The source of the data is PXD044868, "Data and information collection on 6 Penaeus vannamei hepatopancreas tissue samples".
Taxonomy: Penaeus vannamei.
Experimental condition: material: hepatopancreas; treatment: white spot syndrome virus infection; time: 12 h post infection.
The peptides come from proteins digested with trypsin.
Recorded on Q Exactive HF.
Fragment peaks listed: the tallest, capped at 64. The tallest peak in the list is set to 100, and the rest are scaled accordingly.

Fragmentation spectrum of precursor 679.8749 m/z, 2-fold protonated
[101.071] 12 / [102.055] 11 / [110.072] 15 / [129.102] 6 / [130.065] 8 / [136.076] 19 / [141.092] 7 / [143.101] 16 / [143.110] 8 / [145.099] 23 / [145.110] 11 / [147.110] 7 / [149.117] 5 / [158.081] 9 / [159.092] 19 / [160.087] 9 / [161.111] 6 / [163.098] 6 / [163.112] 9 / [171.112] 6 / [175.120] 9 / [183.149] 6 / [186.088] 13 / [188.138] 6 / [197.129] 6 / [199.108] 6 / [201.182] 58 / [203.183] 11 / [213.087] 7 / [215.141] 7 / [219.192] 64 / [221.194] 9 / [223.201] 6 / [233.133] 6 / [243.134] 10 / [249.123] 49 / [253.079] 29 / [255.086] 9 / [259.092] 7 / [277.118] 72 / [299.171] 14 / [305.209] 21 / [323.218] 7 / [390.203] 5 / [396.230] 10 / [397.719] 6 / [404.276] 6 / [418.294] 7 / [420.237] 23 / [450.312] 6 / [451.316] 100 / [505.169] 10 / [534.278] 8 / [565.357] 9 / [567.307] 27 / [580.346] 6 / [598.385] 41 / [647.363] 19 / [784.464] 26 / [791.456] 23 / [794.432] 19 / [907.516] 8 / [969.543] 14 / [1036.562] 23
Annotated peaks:
101.071,imm(Q)
102.055,imm(E)
159.092,imm(W)
249.123,a2
277.118,b2
299.171,internal-IGQ
305.209,whole tag
390.203,b3
451.316,y1
598.385,y2
784.464,y3
969.543,y5
Best hit: FEIGQWFK[+304.2054], probability 0.98
Mods: an iTRAQ 8-plex tag on K8; Elemental formula: C60[13C]7H95N14[15N]O15; Monoisotopic mass: 1357.7337 Da; Mass error: +1.1 ppm; Source protein: Putative basement membrane-specific heparan sulfate proteoglycan core protein-like (C7M84_024879, A0A423TZT5); Order not shown by the fragments: F1-E2, G4-Q5